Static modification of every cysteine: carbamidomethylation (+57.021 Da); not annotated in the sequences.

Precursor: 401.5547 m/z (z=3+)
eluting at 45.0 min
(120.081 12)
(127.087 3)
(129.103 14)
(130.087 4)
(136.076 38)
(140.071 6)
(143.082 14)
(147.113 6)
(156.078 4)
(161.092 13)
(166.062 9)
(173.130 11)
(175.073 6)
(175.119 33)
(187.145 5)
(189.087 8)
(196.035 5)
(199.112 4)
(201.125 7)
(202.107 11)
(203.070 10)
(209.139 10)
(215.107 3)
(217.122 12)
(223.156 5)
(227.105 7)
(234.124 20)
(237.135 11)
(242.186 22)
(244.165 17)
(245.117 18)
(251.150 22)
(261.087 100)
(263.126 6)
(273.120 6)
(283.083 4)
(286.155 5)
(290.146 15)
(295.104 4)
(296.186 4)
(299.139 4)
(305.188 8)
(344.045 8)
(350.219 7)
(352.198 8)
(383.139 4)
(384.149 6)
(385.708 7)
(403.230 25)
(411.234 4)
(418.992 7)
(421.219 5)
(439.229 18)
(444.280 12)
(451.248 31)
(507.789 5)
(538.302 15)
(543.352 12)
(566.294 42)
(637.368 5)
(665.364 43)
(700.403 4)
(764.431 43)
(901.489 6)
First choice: STIHVVYLDR
How sure: 0.99
Also possible: none in contention
Modified residues: none
Elemental formula: C54H87N15O16
Precursor error: -2.7 ppm
Intensity explained: 50%
Backbone bonds with an ion: 8 of 9
Taxon: Aspergillus oryzae
Observed mass: 1201.642 Da
Order not shown by the fragments: S1-T2
Peak labels: 136.076 [Imm-Y], 161.092 [a2+], 175.119 [y1+], 189.087 [b2+], 209.139 [int. HV-CO], 223.156 [int. IH-CO], 237.135 [int. HV], 251.150 [int. IH], 273.120 [y2-NH3+], 290.146 [y2+], 350.219 [int. IHV], 352.198 [int. TIH], 403.230 [y3+], 411.234 [a4+], 421.219 [b4-H2O+], 439.229 [b4+], 451.248 [y7++], 507.789 [y8++], 538.302 [b5+], 566.294 [y4+], 637.368 [b6+], 665.364 [y5+], 764.431 [y6+], 901.489 [y7+]

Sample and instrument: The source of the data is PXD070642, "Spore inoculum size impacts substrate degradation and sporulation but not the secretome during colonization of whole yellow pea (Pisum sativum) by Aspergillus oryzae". Species in the dataset: Lathyrus oleraceus and Aspergillus oryzae RIB40. The study asks how spore inoculum size affects solid-state fermentation of whole yellow pea by Aspergillus oryzae, grown for 7 days. Aqueous extracts of colonized peas from different inoculum sizes were compared by secretome proteomics, alongside enzyme assays, colonization, biomass loss and sporulation. Recorded for this sample: material: aqueous extract of colonized pea; time: 7 days; medium: whole yellow pea (solid-state fermentation). Proteolysis was carried out with trypsin. For these measurements the instrument was Orbitrap Exploris 480.